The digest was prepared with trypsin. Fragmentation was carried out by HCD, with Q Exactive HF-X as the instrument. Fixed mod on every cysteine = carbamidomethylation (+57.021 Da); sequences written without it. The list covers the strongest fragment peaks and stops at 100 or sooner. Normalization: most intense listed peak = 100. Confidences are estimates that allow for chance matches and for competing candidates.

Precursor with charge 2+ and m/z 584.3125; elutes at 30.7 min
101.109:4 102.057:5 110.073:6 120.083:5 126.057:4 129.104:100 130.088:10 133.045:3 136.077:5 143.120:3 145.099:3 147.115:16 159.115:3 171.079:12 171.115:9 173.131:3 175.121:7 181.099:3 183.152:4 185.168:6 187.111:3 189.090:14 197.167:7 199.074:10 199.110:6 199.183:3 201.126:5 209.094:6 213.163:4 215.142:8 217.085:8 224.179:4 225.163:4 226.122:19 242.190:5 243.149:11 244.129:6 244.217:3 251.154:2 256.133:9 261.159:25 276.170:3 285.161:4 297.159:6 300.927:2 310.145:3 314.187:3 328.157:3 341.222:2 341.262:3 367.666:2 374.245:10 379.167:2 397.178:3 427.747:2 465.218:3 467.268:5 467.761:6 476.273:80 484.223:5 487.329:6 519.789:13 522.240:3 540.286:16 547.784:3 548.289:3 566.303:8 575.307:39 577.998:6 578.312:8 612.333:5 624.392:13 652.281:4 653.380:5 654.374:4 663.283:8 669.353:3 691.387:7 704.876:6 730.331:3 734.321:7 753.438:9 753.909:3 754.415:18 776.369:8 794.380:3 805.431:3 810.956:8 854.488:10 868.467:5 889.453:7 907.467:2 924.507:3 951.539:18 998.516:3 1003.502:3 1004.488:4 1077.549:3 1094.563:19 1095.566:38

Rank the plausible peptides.
1. ESPTEHLINK | 0.99

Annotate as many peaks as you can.
101.109 [imm. K] | 102.057 [a1] | 110.073 [imm. H] | 129.104 [y1-H2O] | 130.088 [y1-NH3] | 147.115 [y1] | 171.115 [PT-CO internal] | 181.099 [PT-H2O internal] | 189.090 [a2] | 199.074 [b2-H2O] | 199.110 [PT internal] | 217.085 [b2] | 243.149 [y2-H2O] | 244.129 [y2-NH3] | 251.154 [HL internal] | 261.159 [y2] | 310.145 [PTE-H2O internal] | 328.157 [PTE internal] | 341.222 [LIN internal] | 374.245 [y3] | 397.178 [b4-H2O] | 427.747 [y7 2+] | 465.218 [PTEH internal] | 467.268 [y8-H2O 2+] | 467.761 [y8-NH3 2+] | 476.273 [y8 2+] | 487.329 [y4] | 519.789 [y9 2+] | 575.307 [parent-H2O 2+] | 624.392 [y5] | 663.283 [b6-H2O] | 691.387 [PTEHLI internal] | 753.438 [y6] | 776.369 [b7-H2O] | 794.380 [b7] | 854.488 [y7] | 889.453 [b8-H2O] | 907.467 [b8] | 951.539 [y8] | 1003.502 [b9-H2O] | 1004.488 [b9-NH3]
Another precursor seems to contribute: KLVANKPENTITYTR, charge 3, m/z 583.34; its peaks: 175.121 [y1] | 242.190 [b2] | 276.170 [y2] | 341.262 [b3] | 540.286 [y4] | 754.415 [y6] | 868.467 [y7] | 1094.563 [y9]